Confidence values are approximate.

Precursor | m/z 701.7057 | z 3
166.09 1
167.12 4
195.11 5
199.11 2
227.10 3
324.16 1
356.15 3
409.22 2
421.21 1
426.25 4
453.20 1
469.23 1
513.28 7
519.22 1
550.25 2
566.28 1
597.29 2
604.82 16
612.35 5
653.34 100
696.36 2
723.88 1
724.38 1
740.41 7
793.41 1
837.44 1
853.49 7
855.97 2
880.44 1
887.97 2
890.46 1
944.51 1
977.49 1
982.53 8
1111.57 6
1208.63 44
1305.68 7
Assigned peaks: 723.88 (y13^2); 724.38 (y13^2 isotope); 837.44 (y15^2); 855.97 (y16-CH4SO^2); 887.97 (y16^2); 944.51 (y17^2); 1111.57 (b10-NH3)
First choice: NTLTNIAM[Oxidation]RPGLEGYALPR [60%]
Measured neutral mass: 2102.095 Da

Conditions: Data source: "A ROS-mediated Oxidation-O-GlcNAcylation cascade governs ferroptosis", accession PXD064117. The sample under study is from Homo sapiens. The study examines how ferroptosis-induced reactive oxygen species oxidise and activate O-GlcNAc transferase (OGT), which O-GlcNAcylates FOXK2 to drive SLC7A11 transcription and ferroptosis resistance in hepatocellular carcinoma. Immunoprecipitated FOXK2 and gel-purified OGT were digested and analysed by LC-MS/MS to map O-GlcNAcylation and oxidation sites. Recorded for this sample: material: gel band of OGT protein; extract: SDS-PAGE in-gel trypsin digest. The proteins were cleaved with trypsin. The spectra come from Orbitrap Fusion Lumos, and fragmentation was by HCD.